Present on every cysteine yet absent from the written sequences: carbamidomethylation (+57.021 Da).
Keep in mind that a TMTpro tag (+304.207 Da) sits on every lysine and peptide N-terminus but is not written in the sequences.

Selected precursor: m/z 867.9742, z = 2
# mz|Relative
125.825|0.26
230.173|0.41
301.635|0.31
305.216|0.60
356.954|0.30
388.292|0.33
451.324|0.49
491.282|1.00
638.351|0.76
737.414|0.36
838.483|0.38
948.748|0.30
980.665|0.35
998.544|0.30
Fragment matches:
  451.324 y1
  838.483 y5
  998.544 y6
  491.282 b2
  638.351 b3
  737.414 b4
  305.216 intact tag
Proposed sequence: ADFVCSTAQK
Estimated probability: 0.99
Calculated mass: 1733.9268 Da; Precursor error: +4.1 ppm; Bonds covered: 5 of 9; Protein: Anillin (Anln, Q8K298); Protein positions: 812-821; Order taken from the database: A1-D2, S6-Q9

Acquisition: The sample analysed here came from Mus musculus. Proteins were digested with trypsin. Acquisition instrument: Orbitrap Fusion Lumos.